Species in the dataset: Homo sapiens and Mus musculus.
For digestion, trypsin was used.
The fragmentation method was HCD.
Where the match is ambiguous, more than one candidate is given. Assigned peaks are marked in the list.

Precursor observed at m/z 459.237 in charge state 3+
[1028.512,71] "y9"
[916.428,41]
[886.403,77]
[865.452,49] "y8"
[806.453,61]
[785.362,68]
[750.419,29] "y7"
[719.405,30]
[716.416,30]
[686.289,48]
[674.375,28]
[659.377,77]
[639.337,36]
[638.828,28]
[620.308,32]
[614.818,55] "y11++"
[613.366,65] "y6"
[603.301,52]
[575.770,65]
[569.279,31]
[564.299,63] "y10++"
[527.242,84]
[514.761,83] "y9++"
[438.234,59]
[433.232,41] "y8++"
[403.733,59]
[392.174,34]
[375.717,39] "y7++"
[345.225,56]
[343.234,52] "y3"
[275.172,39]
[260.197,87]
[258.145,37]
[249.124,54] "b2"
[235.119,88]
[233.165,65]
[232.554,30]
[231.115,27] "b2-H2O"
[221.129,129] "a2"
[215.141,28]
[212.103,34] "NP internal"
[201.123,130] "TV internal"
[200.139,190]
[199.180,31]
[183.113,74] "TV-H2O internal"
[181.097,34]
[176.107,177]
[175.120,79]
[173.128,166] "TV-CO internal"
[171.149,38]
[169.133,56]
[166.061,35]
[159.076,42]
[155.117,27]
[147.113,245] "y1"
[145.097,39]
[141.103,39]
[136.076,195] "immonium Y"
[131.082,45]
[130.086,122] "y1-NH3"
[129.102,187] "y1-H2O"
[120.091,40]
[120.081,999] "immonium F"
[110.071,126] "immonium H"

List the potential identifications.
FTVYDHGVNPVK
Confidence in the match: 99%

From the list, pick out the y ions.
y1, y3, y6, y7, y8, y9, y10 and y11.

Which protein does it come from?
Tubby-related protein 3 (Tulp3, O88413, Mus musculus), residues 296 to 307.

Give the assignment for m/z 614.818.
m/z 614.818 is assigned as y11++, that is, the last 11 residues (TVYDHGVNPVK), charge 2+.